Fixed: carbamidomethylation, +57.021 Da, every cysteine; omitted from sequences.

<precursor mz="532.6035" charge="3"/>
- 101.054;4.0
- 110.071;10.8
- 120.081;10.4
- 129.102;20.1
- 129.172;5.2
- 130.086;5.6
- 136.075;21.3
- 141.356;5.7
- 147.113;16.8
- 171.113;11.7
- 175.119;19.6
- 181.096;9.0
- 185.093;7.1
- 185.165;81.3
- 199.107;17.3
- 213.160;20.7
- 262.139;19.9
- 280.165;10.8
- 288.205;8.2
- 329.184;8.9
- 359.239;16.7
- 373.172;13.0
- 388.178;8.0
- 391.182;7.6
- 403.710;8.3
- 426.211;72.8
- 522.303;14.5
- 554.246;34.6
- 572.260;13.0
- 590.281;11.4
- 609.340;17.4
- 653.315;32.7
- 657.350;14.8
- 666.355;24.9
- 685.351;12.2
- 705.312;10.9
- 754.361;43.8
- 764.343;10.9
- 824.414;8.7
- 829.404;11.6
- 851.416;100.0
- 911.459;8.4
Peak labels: 136.075 imm(Y), 175.119 y1, 288.205 y2, 359.239 y3, 388.178 b3, 403.710 y8-H2O++, 522.303 y4, 554.246 b5-H2O, 572.260 b5, 609.340 y5, 657.350 a6, 666.355 y6, 685.351 b6, 754.361 b7-H2O, 824.414 y8, 829.404 b8, 911.459 y9
Top candidate: ACRPSLSGTGSYAIR
Confidence: almost certain, 99%
Lower-ranked matches: none close
Monoisotopic mass: 1594.7886 Da
Matched intensity: 35%
Backbone bonds with an ion: 11 of 14
Protein: PHD-finger domain-containing protein (TGME49_230890, S8F2X3)
Residues: 781-795
Precursor neutral mass: 1594.789 Da

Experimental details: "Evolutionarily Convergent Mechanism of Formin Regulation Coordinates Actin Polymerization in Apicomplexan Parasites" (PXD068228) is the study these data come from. Species of origin: Toxoplasma gondii ME49. Sample details: strain: ME49; extract: in-gel tryptic digest. The sample was digested using trypsin. Data were collected on Orbitrap Eclipse.